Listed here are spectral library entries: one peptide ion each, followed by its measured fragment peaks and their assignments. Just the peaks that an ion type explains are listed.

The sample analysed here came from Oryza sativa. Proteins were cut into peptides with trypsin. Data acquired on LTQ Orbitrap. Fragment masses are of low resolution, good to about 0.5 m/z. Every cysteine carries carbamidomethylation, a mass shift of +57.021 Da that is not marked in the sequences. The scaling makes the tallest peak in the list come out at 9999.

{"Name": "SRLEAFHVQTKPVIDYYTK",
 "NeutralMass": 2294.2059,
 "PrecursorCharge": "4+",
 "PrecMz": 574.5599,
 "m_z": [421.3, 465.8, 471.0, 486.2, 535.0, 536.4, 557.3, 585.6, 604.3, 614.3, 649.6, 689.2, 690.2, 704.4, 705.5, 728.0, 747.7, 802.3, 841.5, 998.5],
 "i": [7734, 2775, 6273, 3297, 8055, 3023, 2863, 3438, 2418, 2516, 9999, 6519, 2568, 8959, 3875, 4010, 2541, 9175, 3649, 5409],
 "assignment": ["b7++", "b12+++", "b8++", "b4", "b9++", "b14+++", "b5", "b10++", "y15+++", "y10++", "b11++", "y5", "y5 isotope", "b6", "b6 isotope", "y12++", "b13++", "y6", "b7", "y8"]}
Estimated confidence: 99%

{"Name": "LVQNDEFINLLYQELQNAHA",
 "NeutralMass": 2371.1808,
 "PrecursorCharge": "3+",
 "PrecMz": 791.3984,
 "m_z": [412.3, 522.3, 523.2, 540.2, 593.6, 650.1, 653.4, 731.7, 765.2, 782.3, 846.4, 860.4, 910.6, 959.1, 980.9, 1037.9, 1071.6, 1073.4, 1080.8, 1186.8, 1299.4],
 "i": [2656, 790, 1568, 3235, 3530, 2780, 1922, 2934, 1459, 1705, 857, 6152, 2315, 3713, 1717, 1368, 2241, 9999, 2588, 2201, 3413],
 "assignment": ["y4", "y5-H2O", "y5-NH3", "y5", "y10++ or b10++", "y11++ or b11++", "y6", "b12++", "y7-NH3", "y7", "b7", "b14++", "y8", "y16++ or b8", "b16++", "b17++", "y18-H2O++", "y9 or b9", "y18++", "b10 or y10", "y11 or b11"]}
Estimated confidence: 99%

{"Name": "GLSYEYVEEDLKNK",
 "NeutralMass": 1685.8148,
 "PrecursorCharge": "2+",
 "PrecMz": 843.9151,
 "m_z": [261.3, 502.3, 617.4, 715.6, 728.4, 729.5, 746.5, 747.5, 758.8, 794.3, 812.3, 835.2, 858.5, 875.4, 876.4, 974.6, 975.6, 1120.6, 1137.6, 1138.5, 1266.6, 1267.6, 1298.5, 1540.7, 1541.7],
 "i": [810, 1682, 1010, 3669, 9999, 5668, 1739, 1052, 3872, 1025, 1205, 803, 1075, 3942, 1274, 4353, 1289, 745, 5497, 2846, 2057, 1410, 967, 766, 739],
 "assignment": ["y2", "y4", "y5", "y11++", "y6-H2O", "y6-H2O isotope", "y6", "y6 isotope", "y12++", "b7-H2O", "b7", "parent-H2O++", "y7-NH3", "y7", "y7 isotope", "y8", "y8 isotope", "y9-NH3", "y9", "y9 isotope", "y10", "y10 isotope", "b11", "b13", "b13 isotope"]}
Estimated confidence: 99%